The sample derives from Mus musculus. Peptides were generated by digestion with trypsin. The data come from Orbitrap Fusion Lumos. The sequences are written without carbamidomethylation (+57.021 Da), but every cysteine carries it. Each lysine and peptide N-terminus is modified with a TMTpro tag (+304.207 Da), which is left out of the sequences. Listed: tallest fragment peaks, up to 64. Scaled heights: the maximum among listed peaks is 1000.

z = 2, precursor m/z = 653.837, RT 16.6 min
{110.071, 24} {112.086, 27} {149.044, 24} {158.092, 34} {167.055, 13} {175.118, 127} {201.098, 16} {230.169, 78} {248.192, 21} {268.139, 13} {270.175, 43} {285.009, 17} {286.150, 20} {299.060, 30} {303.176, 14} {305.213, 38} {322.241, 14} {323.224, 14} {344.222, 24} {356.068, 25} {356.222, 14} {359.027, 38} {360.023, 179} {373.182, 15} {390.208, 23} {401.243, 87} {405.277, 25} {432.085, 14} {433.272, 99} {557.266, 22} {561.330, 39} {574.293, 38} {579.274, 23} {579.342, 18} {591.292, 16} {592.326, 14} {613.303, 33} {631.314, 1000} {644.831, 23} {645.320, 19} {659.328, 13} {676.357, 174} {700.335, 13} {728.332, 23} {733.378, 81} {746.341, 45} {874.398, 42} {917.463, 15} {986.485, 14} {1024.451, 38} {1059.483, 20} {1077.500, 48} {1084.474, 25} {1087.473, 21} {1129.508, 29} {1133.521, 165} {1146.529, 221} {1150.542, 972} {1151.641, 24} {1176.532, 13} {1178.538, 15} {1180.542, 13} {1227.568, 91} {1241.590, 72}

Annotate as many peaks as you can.
175.118 is y1 +R | 303.176 is y2 +Q | 390.208 is y3 +S | 574.293 is y5 +PS | 631.314 is y6 +G | 746.341 is y7 +N[Deamidated] | 874.398 is y8 +Q | 433.272 is b1 +Q | 561.330 is b2 +Q | 676.357 is b3 +N[Deamidated] | 733.378 is b4 +G | 917.463 is b6 +PS | 158.092 is y1-NH3 | 286.150 is y2-NH3 | 373.182 is y3-NH3 | 557.266 is y5-NH3 | 613.303 is y6-H2O | 728.332 is y7-H2O | 659.328 is b3-NH3 | 986.485 is b7-H2O | 405.277 is a1 | 644.831 is p-H2O 2+ | 645.320 is p-NH3 2+ | 112.086 is R-NH3 immonium | 305.213 is intact tag

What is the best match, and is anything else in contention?
QQN[Deamidated]GPSSQR
Match confidence: confident